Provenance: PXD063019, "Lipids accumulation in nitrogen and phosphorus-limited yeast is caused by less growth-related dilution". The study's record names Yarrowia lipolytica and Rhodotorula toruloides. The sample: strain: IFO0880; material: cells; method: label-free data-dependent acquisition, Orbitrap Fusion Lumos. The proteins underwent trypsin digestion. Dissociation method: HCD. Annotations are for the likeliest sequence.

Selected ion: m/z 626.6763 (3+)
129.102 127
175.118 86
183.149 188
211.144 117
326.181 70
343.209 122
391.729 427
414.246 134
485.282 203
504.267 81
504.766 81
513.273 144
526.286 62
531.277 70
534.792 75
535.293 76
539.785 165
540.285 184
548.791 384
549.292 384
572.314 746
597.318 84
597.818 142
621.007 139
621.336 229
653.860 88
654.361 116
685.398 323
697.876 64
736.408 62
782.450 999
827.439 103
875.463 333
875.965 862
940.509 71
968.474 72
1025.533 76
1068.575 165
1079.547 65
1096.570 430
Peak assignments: 175.118 y1, 343.209 y3, 414.246 y4, 485.282 y5, 572.314 y6, 685.398 y7, 782.450 y8, 391.729 y8²⁺, 875.463 y18²⁺, 1025.533 b10, 513.273 b10²⁺, 1096.570 b11, 548.791 b11²⁺, 597.318 b12²⁺, 653.860 b13²⁺, 326.181 y3-NH3, 736.408 b7-H2O, 504.267 b10-H2O²⁺, 1079.547 b11-NH3, 539.785 b11-H2O²⁺, 1068.575 a11, 621.007 parent-NH3³⁺, 183.149 int. PL-CO, 211.144 int. PL, 504.766 b10-H2O²⁺+i, 540.285 b11-H2O²⁺+i, 549.292 b11²⁺+i, 621.336 parent-NH3³⁺+i, 654.361 b13²⁺+i
Putative peptide: KPSRPSTPSSAPLSAAPAR
P(correct): 0.99
Modifications: none
Molecular formula: C80H136N26O26
Calculated mass: 1877.0119 Da
Share of listed intensity explained: 79%
Backbone bonds with an ion: 9 of 18
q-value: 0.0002
Measured neutral mass: 1877.007 Da
Order taken from the database: P2-S10, P17-A18